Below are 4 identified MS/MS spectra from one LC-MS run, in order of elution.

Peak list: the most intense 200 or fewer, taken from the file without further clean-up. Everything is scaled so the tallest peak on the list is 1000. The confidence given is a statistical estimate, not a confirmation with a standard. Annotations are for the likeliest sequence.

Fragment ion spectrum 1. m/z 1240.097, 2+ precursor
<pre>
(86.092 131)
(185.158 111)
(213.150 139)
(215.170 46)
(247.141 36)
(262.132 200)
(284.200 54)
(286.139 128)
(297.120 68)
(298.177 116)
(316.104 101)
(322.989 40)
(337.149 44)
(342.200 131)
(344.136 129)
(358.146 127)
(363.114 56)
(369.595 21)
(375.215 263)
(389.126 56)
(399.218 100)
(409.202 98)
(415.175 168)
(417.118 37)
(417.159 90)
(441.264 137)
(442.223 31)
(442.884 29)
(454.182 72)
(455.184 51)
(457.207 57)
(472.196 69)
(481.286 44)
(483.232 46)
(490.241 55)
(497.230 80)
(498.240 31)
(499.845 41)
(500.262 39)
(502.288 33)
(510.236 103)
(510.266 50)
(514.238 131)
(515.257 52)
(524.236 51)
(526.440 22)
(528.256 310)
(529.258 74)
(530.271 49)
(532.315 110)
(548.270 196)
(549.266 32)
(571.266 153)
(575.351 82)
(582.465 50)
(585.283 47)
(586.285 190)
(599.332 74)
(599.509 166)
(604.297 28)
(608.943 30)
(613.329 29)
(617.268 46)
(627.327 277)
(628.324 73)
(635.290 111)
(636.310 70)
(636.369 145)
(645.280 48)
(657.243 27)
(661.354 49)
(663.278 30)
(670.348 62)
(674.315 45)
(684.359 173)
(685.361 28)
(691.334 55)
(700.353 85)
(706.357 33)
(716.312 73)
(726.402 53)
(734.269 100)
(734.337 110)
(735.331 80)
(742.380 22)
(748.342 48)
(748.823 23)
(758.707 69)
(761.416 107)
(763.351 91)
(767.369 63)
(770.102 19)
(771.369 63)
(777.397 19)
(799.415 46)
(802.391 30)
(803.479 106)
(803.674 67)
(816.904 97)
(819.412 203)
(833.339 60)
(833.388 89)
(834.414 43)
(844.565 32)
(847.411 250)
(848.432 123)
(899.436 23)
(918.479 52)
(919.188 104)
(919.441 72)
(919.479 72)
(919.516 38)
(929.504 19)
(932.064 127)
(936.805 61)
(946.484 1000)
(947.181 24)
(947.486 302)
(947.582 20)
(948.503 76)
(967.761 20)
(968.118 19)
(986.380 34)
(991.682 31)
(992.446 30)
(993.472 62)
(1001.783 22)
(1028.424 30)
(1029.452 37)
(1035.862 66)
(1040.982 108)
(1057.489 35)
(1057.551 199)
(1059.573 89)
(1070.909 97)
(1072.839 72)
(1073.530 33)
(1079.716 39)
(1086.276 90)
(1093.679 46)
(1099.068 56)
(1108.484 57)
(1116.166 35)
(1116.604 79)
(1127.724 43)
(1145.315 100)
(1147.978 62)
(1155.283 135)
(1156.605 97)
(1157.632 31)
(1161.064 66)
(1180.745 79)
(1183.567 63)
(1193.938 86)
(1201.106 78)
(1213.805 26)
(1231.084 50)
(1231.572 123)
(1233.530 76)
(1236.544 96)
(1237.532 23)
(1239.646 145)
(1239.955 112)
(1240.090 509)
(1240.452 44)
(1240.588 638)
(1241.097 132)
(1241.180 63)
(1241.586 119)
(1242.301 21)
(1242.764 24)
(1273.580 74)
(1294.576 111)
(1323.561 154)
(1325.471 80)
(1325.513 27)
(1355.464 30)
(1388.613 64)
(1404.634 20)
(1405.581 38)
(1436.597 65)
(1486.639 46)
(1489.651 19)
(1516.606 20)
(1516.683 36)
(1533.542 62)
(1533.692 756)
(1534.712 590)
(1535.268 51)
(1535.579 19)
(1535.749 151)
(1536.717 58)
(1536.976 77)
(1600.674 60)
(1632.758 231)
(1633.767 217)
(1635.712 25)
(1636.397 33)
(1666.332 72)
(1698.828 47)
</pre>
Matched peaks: b9 946.484, y13 1533.692, p 2+ iso1 1240.588, p 2+ 1240.090, b5 528.256, b9 iso1 947.486, b6 627.327, y3 375.215, b8 847.411, y14 1632.758, y14 iso1 1633.767, a8 819.412, y2 262.132, b7 684.359, y11 1323.561, p 2+ iso2 1241.097, int VAD 286.139, p-NH3 2+ 1231.572, y5 635.290, y18 2+ 1040.982, b4 399.218, y14 2+ 816.904, b11 1156.605, y10 1236.544, y6 763.351, a6 599.332, b5 iso1 529.258, y21 2+ 1183.567, y13 2+ 767.369, a9 918.479, p-H2O 2+ 1231.084, b16-H2O 1698.828, y13-NH3 1516.683, y8 992.446, b7 iso1 685.361
Possible peptides:
1. IVADEVGYVPLSEDTQQEMLDK: 0.90
Elemental formula: C107H171N25O40S
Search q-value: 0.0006

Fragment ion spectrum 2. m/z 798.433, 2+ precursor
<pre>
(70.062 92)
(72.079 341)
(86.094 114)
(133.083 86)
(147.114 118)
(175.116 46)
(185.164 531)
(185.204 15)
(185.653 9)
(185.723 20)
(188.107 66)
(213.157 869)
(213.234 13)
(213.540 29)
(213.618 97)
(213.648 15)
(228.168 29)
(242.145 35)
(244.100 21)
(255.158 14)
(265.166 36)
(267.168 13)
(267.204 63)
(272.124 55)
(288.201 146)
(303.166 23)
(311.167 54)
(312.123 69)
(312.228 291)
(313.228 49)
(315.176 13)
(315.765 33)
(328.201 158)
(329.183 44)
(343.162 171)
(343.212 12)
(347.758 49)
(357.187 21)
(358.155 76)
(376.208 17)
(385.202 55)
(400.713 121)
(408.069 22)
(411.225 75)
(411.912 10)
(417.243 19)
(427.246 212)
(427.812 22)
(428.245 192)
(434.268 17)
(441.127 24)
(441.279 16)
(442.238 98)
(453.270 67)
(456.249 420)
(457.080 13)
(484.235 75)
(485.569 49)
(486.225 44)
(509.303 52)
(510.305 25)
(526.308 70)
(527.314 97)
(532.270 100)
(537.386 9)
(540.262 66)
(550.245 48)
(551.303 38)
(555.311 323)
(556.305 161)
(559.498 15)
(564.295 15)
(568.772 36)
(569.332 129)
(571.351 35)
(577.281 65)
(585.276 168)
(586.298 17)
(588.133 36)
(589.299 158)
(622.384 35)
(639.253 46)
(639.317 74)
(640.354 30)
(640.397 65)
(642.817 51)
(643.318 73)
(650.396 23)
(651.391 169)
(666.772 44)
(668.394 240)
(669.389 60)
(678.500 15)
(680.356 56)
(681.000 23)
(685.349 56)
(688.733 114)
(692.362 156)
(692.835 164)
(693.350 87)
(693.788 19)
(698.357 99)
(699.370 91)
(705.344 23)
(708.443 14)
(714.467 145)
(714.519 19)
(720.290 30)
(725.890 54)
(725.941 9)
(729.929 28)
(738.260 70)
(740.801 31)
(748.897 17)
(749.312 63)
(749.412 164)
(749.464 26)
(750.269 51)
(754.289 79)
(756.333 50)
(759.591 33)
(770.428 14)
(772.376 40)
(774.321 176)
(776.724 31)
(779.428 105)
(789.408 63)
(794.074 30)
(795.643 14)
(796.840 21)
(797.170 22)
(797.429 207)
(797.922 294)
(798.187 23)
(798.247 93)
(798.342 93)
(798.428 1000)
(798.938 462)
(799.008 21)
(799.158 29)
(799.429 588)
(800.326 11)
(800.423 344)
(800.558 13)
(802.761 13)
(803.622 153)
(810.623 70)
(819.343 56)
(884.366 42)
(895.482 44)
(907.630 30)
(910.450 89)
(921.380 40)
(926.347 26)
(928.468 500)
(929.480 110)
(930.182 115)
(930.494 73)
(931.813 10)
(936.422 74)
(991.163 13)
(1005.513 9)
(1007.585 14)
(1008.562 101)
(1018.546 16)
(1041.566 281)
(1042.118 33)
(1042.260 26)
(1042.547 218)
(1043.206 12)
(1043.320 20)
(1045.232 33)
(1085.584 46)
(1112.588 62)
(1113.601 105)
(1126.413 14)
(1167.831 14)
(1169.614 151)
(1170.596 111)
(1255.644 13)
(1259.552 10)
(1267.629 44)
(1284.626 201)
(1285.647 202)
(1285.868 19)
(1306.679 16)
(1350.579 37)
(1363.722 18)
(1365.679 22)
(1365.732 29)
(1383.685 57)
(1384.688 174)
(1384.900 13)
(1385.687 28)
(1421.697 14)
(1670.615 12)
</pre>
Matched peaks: p 2+ 798.428, b2 213.157, a2 185.164, y8 928.468, Imm-V 72.079, b6 555.311, b3 312.228, y9 1041.566, b7 668.394, b4 427.246, y12 1284.626, int VDGA 343.162, y5 589.299, y13 2+ 692.362, y11 1169.614, y2 288.201, Imm-L/I 86.094, y8 iso1 929.480, b8-H2O 779.428, y4 532.270, a6 527.314, Imm-P 70.062, y8-H2O 910.450, y12 2+ iso1 643.318, int IEPL 453.270, a7 640.397, y10 1112.588, y13 1383.685, y6-NH3 685.349, int VDG 272.124, y12 2+ 642.817, b3 iso1 313.228, y1 175.116, y12-NH3 1267.629, b7-H2O 650.396, y13-H2O 1365.679, y3 417.243, y14 2+ 748.897, b10 1007.585
Possible peptides:
1. VLVDGAIEPLGDELR: 0.99
Elemental formula: C70H118N18O24
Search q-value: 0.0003

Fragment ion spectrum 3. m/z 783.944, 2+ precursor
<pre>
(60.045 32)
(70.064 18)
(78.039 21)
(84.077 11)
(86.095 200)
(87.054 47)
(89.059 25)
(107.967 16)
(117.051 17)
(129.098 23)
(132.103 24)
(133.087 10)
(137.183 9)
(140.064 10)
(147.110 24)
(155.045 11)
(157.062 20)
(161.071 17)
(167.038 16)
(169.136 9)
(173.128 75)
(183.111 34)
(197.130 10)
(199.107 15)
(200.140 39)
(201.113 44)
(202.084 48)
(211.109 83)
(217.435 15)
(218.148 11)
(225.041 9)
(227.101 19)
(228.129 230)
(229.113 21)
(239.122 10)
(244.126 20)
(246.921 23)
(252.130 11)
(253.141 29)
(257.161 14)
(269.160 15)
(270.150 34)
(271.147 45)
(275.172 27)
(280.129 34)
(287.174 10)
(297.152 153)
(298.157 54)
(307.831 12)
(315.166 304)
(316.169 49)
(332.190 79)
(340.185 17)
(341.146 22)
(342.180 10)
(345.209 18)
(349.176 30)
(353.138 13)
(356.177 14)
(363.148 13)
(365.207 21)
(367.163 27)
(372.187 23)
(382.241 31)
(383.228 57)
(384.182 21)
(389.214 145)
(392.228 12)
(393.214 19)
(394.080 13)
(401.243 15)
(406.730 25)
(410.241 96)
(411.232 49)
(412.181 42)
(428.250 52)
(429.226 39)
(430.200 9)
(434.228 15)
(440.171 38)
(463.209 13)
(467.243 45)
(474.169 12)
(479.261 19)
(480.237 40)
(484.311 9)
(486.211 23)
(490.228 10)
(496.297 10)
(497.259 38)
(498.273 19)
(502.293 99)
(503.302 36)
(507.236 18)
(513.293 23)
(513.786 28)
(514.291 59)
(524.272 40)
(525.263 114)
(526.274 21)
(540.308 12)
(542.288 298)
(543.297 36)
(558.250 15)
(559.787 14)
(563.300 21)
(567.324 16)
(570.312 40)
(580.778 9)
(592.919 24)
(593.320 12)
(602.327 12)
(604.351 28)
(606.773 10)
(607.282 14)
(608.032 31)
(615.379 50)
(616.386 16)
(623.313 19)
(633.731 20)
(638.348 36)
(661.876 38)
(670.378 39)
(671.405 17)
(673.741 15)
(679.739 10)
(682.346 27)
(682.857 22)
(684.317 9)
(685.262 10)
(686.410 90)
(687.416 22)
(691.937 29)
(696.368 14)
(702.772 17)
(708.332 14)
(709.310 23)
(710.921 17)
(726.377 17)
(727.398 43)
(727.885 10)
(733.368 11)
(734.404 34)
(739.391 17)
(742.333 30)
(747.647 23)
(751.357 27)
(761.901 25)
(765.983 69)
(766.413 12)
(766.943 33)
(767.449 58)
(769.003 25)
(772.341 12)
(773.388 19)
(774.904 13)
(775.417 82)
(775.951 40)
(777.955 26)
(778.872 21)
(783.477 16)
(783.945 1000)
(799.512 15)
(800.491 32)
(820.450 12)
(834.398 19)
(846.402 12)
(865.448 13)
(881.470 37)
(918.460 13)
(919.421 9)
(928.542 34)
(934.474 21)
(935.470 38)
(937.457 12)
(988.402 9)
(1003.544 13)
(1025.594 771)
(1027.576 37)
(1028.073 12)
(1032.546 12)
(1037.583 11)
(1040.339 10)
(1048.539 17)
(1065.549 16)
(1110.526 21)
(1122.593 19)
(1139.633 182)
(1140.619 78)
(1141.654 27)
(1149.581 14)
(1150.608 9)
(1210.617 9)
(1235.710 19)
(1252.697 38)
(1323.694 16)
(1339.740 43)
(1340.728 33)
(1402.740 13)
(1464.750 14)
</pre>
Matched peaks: p 2+ 783.945, y10 1025.594, b3 315.166, b5 542.288, b2 228.129, Imm-L/I 86.095, y11 1139.633, b3-H2O 297.152, y4 389.214, b5-NH3 525.263, y5 502.293, b4-H2O 410.241, y7 686.410, b2-NH3 211.109, p-NH3 2+ 775.417, y3 332.190, a5 514.291, b3-H2O iso1 298.157, b4 428.250, y6 615.379, b3 iso1 316.169, b4-NH3 411.232, Imm-N 87.054, y13 1339.740, y14 2+ 727.398, y11 2+ 570.312, b5-H2O 524.272, y13 2+ 670.378, a2 200.140, b9-NH3 935.470, y13-NH3 2+ 661.876, y12 1252.697, b8 881.470, y9 928.542, Imm-S 60.045, b7-NH3 751.357, y2 275.172, y1 147.110, y10 2+ 513.293, y4-NH3 372.187, y7 iso1 687.416, int NPE 341.146, b12 1235.710, int PE 227.101, y11-NH3 1122.593, Imm-P 70.064, b10-NH3 1048.539, int PEL 340.185, y6 iso1 616.386, y8 799.512, int PE-CO 199.107, y2-H2O 257.161, b14-H2O 1402.740, a3 287.174
Possible peptides:
1. LNSLNPELAILGGQK: 0.99
Elemental formula: C69H119N19O22
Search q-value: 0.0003

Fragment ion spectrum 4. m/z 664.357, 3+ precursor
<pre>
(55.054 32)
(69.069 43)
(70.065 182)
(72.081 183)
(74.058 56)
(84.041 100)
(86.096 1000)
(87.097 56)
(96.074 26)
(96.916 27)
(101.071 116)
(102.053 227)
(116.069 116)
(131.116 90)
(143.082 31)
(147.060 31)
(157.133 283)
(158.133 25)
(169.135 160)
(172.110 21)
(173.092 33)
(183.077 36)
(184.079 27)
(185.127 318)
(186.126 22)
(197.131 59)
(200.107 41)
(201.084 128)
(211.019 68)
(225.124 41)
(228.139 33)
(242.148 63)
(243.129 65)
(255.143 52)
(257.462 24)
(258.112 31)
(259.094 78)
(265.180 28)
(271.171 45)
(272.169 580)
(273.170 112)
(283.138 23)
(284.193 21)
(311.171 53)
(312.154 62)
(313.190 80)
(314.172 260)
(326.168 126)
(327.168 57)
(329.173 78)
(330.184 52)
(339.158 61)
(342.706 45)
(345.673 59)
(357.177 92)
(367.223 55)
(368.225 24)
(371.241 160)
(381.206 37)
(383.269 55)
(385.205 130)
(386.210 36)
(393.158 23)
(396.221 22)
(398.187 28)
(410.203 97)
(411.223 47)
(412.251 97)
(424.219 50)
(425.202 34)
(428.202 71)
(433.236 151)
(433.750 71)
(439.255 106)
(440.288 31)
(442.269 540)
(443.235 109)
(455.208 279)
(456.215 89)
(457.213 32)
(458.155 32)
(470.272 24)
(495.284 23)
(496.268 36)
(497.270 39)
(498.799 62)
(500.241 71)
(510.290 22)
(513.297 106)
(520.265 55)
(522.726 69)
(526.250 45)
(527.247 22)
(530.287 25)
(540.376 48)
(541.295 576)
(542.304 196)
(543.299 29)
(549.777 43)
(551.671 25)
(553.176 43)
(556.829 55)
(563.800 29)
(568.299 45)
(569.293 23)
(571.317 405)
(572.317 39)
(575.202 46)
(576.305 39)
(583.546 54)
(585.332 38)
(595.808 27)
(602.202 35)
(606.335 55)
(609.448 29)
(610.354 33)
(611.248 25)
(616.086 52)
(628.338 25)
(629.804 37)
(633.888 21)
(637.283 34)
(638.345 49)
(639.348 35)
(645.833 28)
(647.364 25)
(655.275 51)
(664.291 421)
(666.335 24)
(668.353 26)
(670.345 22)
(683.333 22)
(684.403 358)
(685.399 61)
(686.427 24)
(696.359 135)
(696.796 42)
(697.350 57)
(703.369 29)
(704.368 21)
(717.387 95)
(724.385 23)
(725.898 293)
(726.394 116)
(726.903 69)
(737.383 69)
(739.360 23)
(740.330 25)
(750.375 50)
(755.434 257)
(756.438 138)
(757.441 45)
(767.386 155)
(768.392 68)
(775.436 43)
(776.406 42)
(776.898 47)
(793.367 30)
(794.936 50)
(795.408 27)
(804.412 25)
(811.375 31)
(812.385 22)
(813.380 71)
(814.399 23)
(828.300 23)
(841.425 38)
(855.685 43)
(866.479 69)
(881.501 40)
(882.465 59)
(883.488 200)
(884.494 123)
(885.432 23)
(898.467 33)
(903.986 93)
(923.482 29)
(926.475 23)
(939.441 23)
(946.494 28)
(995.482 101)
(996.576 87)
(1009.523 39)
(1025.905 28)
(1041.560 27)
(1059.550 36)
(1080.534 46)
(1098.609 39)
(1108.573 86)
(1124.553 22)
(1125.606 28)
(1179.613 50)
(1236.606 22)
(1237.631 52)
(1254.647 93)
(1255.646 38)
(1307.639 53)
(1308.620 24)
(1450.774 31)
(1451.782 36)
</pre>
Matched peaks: Imm-L/I 86.096, y2 272.169, b6 541.295, y4 442.269, y5 571.317, y6 684.403, b2 185.127, y13 2+ 725.898, a2 157.133, int PVEE 455.208, b3 314.172, y7 755.434, Imm-E 102.053, y8 883.488, b6 iso1 542.304, Imm-V 72.081, Imm-P 70.065, y3 371.241, y7 iso1 756.438, b4 385.205, int PVE 326.168, y8 iso1 884.494, Imm-Q 101.071, y13 2+ iso1 726.394, y2 iso1 273.170, a6 513.297, b10 995.482, y13-NH3 2+ 717.387, y11 1254.647, y17 2+ 903.986, int EAGV 357.177, int PVEE iso1 456.215, y9 996.576, b11 1108.573, b9 866.479, int IQ 242.148, y9 2+ 498.799, int PVE iso1 327.168, y2-NH3 255.143, y11-NH3 1237.631, b5-H2O 424.219, y15-H2O 2+ 794.936, b7 638.345, y6 2+ 342.706, y7 iso2 757.441, y14 2+ 775.436, y5 iso1 572.317, y11 iso1 1255.646, y13 iso1 1451.782, b4 iso1 386.210, b7 iso1 639.348, a7 610.354, y13 1450.774, y10 1125.606, y12-H2O 2+ 668.353, y3 2+ 186.126
Possible peptides:
1. ALEAGVPVEEIQAIEAVPR: 0.90
Elemental formula: C88H147N23O29
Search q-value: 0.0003

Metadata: The biological material was derived from Haloferax mediterranei ATCC 33500. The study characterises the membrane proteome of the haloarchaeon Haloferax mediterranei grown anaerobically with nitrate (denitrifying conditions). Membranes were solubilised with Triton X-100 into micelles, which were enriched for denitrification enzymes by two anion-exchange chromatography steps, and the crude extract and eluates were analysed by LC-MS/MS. The digestion used trypsin. For these spectra the fragmentation method was CID.